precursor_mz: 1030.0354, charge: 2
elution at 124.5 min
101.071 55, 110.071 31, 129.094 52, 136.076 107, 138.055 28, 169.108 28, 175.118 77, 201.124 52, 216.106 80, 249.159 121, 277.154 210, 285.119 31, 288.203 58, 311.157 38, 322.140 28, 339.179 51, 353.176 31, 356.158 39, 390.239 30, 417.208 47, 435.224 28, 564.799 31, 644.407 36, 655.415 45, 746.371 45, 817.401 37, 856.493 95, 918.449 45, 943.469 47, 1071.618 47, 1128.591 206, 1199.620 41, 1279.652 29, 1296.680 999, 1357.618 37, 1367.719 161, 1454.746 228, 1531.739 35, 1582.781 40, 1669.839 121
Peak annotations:
175.118: y1
288.203: y2
746.371: y6
817.401: y7
918.449: y8
1128.591: y10
564.799: y10++
1199.620: y11
1296.680: y12
1367.719: y13
1454.746: y14
1669.839: y16
277.154: b2
390.239: b3
1279.652: y12-NH3
249.159: a2
201.124: internal IS
101.071: immonium Q
136.076: immonium Y
What it could be:
* YLISQSAPAPLTAAEEELR [99%]
Chemical formula: C91H147N23O31 | Monoisotopic mass: 2058.0633 Da | Precursor mass error: -3.4 ppm | Explained intensity: 75% | Backbone bonds with an ion: 12 of 18 | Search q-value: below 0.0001 | Neutral mass: 2058.056 Da

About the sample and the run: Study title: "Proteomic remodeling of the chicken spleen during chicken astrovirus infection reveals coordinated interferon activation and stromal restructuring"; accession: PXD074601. Sample source (organism): Gallus gallus. Experimental condition: strain: specific-pathogen-free White Leghorn; material: spleen; time: 4 days post-infection. Digestion: trypsin. Spectra from Q Exactive.